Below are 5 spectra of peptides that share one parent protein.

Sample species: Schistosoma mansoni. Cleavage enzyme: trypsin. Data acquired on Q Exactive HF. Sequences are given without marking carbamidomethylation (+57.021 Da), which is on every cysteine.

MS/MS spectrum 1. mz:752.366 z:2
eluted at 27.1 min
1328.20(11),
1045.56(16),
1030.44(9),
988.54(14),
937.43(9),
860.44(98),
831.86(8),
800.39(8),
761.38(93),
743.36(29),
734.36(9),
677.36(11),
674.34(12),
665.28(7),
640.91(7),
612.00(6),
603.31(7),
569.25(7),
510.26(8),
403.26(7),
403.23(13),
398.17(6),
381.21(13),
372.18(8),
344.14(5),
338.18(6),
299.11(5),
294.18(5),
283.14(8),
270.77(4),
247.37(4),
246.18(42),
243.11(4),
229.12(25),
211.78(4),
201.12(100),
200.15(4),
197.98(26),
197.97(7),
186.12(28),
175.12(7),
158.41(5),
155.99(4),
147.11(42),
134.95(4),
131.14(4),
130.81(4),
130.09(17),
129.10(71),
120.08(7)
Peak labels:
147.11	y1 +K
246.18	y2 +V
603.31	y5 +NQD
674.34	y6 +A
761.38	y7 +S
860.44	y8 +V
988.54	y9 +K
1045.56	y10 +G
229.12	b2 +DI
344.14	b3 +D
743.36	b7
129.10	y1-H2O
130.09	y1-NH3
201.12	a2
186.12	int. GK
243.11	int. NQ
Leading candidate: DIDDGKVSANQDVK, 0.99

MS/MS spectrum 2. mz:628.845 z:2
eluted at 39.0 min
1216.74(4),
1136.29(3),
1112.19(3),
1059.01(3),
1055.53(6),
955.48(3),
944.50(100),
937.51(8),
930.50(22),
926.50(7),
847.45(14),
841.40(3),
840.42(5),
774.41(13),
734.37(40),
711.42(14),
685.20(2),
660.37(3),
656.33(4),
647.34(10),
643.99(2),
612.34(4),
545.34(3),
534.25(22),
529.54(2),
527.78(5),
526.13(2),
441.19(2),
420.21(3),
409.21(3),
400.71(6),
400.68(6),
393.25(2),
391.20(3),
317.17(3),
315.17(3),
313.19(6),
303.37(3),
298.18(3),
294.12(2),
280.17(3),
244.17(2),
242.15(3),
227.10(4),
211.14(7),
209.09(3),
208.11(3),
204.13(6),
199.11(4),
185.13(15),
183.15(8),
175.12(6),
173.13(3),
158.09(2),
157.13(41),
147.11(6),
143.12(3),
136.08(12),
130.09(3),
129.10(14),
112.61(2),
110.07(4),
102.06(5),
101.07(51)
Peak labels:
147.11	y1 +K
204.13	y2 +G
420.21	y4 +SE
534.25	y5 +N
647.34	y6 +I
734.37	y7 +S
847.45	y8 +I
944.50	y9 +P
185.13	b2 +AI
313.19	b3 +Q
129.10	y1-H2O
130.09	y1-NH3
315.17	y3-H2O
926.50	y9-H2O
1055.53	y10-NH3
527.78	y10-H2O++
157.13	a2
183.15	int. PI-CO
211.14	int. PI
242.15	int. IQ
280.17	int. PIS-H2O
298.18	int. PIS
101.07	imm. Q
102.06	imm. E
Leading candidate: AIQPISINSEGK, 0.99

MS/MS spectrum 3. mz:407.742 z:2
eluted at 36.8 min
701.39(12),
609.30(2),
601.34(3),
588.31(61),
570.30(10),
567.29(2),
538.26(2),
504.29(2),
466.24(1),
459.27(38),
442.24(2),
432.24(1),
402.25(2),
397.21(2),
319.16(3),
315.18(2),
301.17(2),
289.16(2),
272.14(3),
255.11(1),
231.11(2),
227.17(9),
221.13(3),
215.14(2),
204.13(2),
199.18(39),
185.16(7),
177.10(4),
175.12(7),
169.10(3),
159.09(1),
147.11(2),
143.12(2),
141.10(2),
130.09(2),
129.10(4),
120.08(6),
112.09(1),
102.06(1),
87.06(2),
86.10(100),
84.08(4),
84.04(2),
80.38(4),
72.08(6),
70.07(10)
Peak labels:
175.12	y1 +R
289.16	y2 +N
402.25	y3 +L
459.27	y4 +G
588.31	y5 +E
701.39	y6 +L
227.17	b2 +LL
272.14	y2-NH3
442.24	y4-NH3
570.30	y5-H2O
199.18	a2
84.04	imm. E-H2O
86.10	imm. L/I
87.06	imm. N
102.06	imm. E
112.09	imm. R-NH3
Leading candidate: LLEGLNR, 0.99

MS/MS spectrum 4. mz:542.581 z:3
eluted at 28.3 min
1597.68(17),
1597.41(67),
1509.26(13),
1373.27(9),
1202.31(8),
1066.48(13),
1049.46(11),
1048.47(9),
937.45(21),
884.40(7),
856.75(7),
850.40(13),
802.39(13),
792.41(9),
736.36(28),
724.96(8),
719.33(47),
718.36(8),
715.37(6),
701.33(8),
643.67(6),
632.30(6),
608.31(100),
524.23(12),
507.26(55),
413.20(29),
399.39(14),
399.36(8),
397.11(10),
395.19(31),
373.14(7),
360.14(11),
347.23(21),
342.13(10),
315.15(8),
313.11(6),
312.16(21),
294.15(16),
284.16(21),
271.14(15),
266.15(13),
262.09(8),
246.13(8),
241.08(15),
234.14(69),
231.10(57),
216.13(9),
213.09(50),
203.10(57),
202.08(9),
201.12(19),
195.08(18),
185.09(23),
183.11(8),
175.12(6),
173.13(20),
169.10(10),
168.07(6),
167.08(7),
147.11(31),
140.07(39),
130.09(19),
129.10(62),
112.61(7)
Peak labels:
147.11	y1 +K
234.14	y2 +S
347.23	y3 +L
507.26	y4 +C
608.31	y5 +T
736.36	y6 +Q
850.40	y7 +N
937.45	y8 +S
1066.48	y9 +E
231.10	b2 +ET
129.10	y1-H2O
130.09	y1-NH3
216.13	y2-H2O
718.36	y6-H2O
719.33	y6-NH3
1048.47	y9-H2O
1049.46	y9-NH3
213.09	b2-H2O
312.16	b3-H2O
413.20	b4-H2O
203.10	a2
173.13	int. TV-CO
183.11	int. TV-H2O
201.12	int. TV
202.08	int. SN
262.09	int. TC
342.13	int. TEE-H2O
360.14	int. TEE
Leading candidate: ETVTEESNQTCLSK, 0.99

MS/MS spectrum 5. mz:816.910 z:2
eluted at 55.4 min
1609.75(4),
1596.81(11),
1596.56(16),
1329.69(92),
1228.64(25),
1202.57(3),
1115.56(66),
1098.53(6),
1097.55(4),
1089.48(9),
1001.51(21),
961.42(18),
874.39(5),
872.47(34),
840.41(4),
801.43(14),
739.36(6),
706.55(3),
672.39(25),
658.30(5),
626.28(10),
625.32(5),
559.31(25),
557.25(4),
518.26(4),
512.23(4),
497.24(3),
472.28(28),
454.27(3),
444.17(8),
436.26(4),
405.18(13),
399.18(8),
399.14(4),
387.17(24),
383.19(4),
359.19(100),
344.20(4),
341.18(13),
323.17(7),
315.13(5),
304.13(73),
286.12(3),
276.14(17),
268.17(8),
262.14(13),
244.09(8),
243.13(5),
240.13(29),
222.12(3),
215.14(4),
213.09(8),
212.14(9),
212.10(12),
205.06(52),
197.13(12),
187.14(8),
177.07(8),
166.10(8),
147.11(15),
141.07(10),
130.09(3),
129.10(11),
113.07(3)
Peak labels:
147.11	y1 +K
262.14	y2 +D
359.19	y3 +P
472.28	y4 +L
559.31	y5 +S
672.39	y6 +L
801.43	y7 +E
872.47	y8 +A
1001.51	y9 +E
1115.56	y10 +N
1228.64	y11 +L
1329.69	y12 +T
205.06	b2 +M[Oxidation]G
304.13	b3 +V
405.18	b4 +T
518.26	b5 +L
961.42	b9
129.10	y1-H2O
130.09	y1-NH3
341.18	y3-H2O
454.27	y4-H2O
1097.55	y10-H2O
1098.53	y10-NH3
141.07	b2-CH4SO
240.13	b3-CH4SO
286.12	b3-H2O
387.17	b4-H2O
177.07	a2
276.14	a3
187.14	int. TL-CO
197.13	int. TL-H2O
213.09	int. PD
215.14	int. TL
243.13	int. EL
244.09	int. NE
315.13	int. NEA
444.17	int. NEAE
Leading candidate: M[Oxidation]GVTLNEAELSLPDK, 0.99

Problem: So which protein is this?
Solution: Tr-type G domain-containing protein (A0A5K4F8X9).

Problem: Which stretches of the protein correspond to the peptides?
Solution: AIQPISINSEGK (91-102), MGVTLNEAELSLPDK (311-325), LLEGLNR (512-518), ETVTEESNQTCLSK (573-586), DIDDGKVSANQDVK (608-621).

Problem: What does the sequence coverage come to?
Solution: 62 of the 850 residues, or 7%.